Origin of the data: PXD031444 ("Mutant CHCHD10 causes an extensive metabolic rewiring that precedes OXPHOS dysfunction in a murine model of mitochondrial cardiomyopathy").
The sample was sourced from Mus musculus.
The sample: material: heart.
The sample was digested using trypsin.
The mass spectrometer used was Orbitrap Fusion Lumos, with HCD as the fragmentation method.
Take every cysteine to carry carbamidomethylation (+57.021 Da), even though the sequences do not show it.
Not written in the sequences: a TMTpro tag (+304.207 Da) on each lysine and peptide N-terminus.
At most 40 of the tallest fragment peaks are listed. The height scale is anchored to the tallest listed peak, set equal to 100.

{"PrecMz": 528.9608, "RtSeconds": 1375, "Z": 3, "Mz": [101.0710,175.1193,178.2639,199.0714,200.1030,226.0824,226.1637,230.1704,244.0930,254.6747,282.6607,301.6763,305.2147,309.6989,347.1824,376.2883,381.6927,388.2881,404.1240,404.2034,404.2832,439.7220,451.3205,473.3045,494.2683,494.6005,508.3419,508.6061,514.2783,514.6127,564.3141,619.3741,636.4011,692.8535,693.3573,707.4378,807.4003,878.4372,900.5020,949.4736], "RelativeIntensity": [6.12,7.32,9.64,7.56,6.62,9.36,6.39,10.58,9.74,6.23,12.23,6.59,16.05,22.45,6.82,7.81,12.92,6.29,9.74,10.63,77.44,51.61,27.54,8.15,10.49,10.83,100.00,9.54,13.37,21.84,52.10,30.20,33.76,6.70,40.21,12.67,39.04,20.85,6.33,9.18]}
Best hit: VCENAAQGK
Posterior probability: 0.99
Could also be: n/a
Modifications: only the fixed ones | Chemical formula: C54[13C]14H115N15[15N]4O21S | Mass error: +1.2 ppm | Matched intensity: 67% | Bond coverage: 8 of 8 | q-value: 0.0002 | Taxon: Mus musculus | Residues the ladder does not order: none
Peak identities:
* 451.3205 = y1+
* 226.1637 = y1++
* 508.3419 = y2+
* 254.6747 = y2++
* 636.4011 = y3+
* 707.4378 = y4+
* 404.2832 = b1+
* 564.3141 = b2+
* 693.3573 = b3+
* 807.4003 = b4+
* 878.4372 = b5+
* 949.4736 = b6+
* 619.3741 = y3-NH3+
* 376.2883 = a1+
* 200.1030 = internal AQ
* 226.0824 = internal EN-H2O
* 244.0930 = internal EN
* 404.1240 = internal CEN
* 101.0710 = immonium Q
* 305.2147 = tag ion